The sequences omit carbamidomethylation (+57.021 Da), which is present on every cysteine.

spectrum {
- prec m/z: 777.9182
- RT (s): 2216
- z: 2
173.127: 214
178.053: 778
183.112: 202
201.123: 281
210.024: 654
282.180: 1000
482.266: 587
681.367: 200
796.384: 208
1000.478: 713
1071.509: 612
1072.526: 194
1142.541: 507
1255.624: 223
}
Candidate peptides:
* VTVIAAGFDAGAPTHK, 99%
Share of listed intensity explained: 74% | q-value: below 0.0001 | Species: Amycolatopsis mediterranei
Annotation:
173.127  a2
183.112  b2-H2O
201.123  b2
282.180  b3-H2O
482.266  y4
681.367  y7
796.384  y8
1000.478  y10
1071.509  y11
1142.541  y12
1255.624  y13

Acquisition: Source species: Amycolatopsis mediterranei S699. Sample details: material: cells. The sample was digested using trypsin. Measurements were performed with Q Exactive as the instrument.